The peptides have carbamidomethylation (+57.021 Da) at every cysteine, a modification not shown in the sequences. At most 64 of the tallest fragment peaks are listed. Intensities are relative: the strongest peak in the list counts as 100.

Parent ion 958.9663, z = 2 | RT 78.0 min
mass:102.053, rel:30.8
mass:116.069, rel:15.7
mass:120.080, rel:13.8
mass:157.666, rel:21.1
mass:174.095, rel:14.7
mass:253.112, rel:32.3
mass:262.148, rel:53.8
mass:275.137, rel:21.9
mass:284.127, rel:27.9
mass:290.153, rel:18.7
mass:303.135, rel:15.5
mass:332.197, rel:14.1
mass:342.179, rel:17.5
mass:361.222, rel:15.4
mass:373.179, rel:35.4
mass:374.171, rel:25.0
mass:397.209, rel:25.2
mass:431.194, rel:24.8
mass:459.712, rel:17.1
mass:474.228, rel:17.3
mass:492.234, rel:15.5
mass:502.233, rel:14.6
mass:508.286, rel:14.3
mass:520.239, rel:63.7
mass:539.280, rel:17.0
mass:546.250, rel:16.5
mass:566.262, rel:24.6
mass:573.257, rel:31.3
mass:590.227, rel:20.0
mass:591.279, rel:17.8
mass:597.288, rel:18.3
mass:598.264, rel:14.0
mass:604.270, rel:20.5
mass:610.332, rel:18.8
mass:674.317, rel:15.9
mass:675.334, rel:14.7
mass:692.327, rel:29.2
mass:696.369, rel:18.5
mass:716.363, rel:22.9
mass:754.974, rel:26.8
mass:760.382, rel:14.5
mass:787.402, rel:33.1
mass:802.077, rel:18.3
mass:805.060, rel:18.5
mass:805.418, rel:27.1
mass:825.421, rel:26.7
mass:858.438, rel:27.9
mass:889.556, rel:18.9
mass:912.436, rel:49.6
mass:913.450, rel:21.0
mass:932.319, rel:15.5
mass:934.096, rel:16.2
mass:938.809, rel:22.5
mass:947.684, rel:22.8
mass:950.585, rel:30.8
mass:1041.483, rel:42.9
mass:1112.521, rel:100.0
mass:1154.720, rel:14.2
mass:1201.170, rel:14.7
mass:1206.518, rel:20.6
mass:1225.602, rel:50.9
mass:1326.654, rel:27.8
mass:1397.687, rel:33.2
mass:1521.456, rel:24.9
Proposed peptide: ATEAFATIAESESTFVSR (prob. 99%)
Modifications: none | Calculated monoisotopic mass: 1915.9163 Da | Share of listed intensity explained: 49% | Cleavages seen: 12 of 17 | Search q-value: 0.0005 | Residues the ladder does not order: A1-A4, S13-T14, S17-R18
Ions assigned: 262.148 (y2) | 361.222 (y3) | 508.286 (y4) | 696.369 (y6) | 825.421 (y7) | 912.436 (y8) | 1041.483 (y9) | 1112.521 (y10) | 1225.602 (y11) | 1326.654 (y12) | 1397.687 (y13) | 373.179 (b4) | 520.239 (b5) | 591.279 (b6) | 692.327 (b7) | 805.418 (b8) | 284.127 (b3-H2O) | 502.233 (b5-H2O) | 573.257 (b6-H2O) | 674.317 (b7-H2O) | 787.402 (b8-H2O) | 858.438 (b9-H2O) | 120.080 (Imm-F)

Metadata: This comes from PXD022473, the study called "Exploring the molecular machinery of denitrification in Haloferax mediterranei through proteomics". The sample originates from Haloferax mediterranei ATCC 33500. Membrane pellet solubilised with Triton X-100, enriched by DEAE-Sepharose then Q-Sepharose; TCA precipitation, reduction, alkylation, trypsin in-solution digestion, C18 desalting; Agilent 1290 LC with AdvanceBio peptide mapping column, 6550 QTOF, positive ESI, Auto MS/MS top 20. Sample details: strain: R-4 (ATCC 33500); material: membrane fraction (detergent micelles); genotype: wild type; treatment: anaerobic with 50 mM nitrate (denitrifying); time: 6 days anaerobic incubation; medium: 20% salt water with 0.5% yeast extract; extract: Triton X-100 solubilised membrane proteins; method: reversed-phase peptide LC, positive ESI QTOF, Auto MS/MS. The digesting enzyme was trypsin. Ion dissociation was performed by CID.